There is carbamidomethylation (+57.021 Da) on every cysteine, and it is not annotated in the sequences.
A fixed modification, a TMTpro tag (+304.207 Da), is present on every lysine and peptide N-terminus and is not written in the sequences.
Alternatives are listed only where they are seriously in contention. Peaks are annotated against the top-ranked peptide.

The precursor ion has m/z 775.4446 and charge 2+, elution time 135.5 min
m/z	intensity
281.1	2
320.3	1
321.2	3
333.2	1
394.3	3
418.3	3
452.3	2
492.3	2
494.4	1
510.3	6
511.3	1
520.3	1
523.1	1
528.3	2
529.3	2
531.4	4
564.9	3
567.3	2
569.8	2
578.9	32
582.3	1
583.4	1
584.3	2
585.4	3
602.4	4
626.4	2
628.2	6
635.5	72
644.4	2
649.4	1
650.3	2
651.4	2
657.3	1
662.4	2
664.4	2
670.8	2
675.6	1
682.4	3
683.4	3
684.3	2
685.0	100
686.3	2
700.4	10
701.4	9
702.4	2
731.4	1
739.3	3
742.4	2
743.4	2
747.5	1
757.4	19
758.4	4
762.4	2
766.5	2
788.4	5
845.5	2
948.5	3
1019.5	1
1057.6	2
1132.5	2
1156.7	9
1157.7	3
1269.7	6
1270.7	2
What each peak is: y2 +VY at 281.1; y3 +L at 394.3; y7 at 762.4; y9 +GE at 948.5; b1 +L at 418.3; b2 +L at 531.4; b3 +A at 602.4; b5 +GE at 788.4; b6 +G at 845.5; b8 +PD at 1057.6; b9 +V at 1156.7; b10 +L at 1269.7; b3-17 at 585.4; parent-18^2 at 766.5; b9 iso1 at 1157.7; b10 iso1 at 1270.7
Possible sequences:
1) LLAGEGPDVLVY | highly likely
Modified residues: only the fixed ones | Error: +1.4 ppm | Share of listed intensity explained: 14% | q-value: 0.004 | Protein's organism: Homo sapiens | Precursor neutral mass: 1548.875 Da | Termini: one end was not made by the enzyme | Order not fixed by the main ion series: G4-E5, P7-D8, V11-Y12

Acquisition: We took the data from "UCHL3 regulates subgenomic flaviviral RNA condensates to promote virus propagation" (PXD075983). Taxonomy: Homo sapiens. The sample: strain: HEK293; material: streptavidin pulldown of cell lysate; extract: biotinylated proteins (BASU proximity labelling, streptavidin enrichment); mixed conditions: ZIKV sfRNA-BoxB or control RNA motif, Zika virus or mock infection. Digestion of the proteins employed trypsin. Which instrument and fragmentation? Q Exactive HF and CID. Fragment m/z values are accurate only to about 0.5.